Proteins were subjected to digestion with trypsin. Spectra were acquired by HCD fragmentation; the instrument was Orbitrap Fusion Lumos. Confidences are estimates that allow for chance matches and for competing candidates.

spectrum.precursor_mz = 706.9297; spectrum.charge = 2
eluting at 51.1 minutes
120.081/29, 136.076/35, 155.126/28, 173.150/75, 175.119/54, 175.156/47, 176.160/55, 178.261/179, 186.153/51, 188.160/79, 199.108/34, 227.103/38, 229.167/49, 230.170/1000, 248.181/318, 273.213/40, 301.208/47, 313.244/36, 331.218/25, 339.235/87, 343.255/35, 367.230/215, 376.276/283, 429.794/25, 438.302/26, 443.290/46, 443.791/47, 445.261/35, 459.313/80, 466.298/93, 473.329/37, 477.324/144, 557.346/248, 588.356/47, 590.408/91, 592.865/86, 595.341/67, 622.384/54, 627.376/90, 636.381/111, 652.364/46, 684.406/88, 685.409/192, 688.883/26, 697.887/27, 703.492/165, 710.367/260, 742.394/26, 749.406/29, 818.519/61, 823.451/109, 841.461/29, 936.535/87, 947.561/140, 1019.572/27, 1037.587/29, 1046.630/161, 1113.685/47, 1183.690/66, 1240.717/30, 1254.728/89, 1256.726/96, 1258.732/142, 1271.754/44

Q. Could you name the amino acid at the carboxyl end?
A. Lysine, i.e. K.

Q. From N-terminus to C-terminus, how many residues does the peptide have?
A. The peptide has 8 residues.

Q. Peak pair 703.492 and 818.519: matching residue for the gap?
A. The observed gap, 115.027, agrees with the residue mass of aspartate (D), 115.027.

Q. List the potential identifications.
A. (tmt)-HVEDLLTK(tmt)
Estimated probability: 99%

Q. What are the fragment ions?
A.
m/z 376.28: y1 +K(tmt)
m/z 477.32: y2 +T
m/z 590.41: y3 +L
m/z 703.49: y4 +L
m/z 818.52: y5 +D
m/z 947.56: y6 +E
m/z 1046.63: y7 +V
m/z 367.23: b1 +(tmt)-H
m/z 466.30: b2 +V
m/z 595.34: b3 +E
m/z 710.37: b4 +D
m/z 823.45: b5 +L
m/z 936.54: b6 +L
m/z 1037.59: b7 +T
m/z 459.31: y2-H2O
m/z 1019.57: b7-H2O
m/z 339.24: a1
m/z 438.30: a2
m/z 230.17: tag ion

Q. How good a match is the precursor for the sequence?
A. Calculated m/z: 706.9293; error: +0.6 ppm.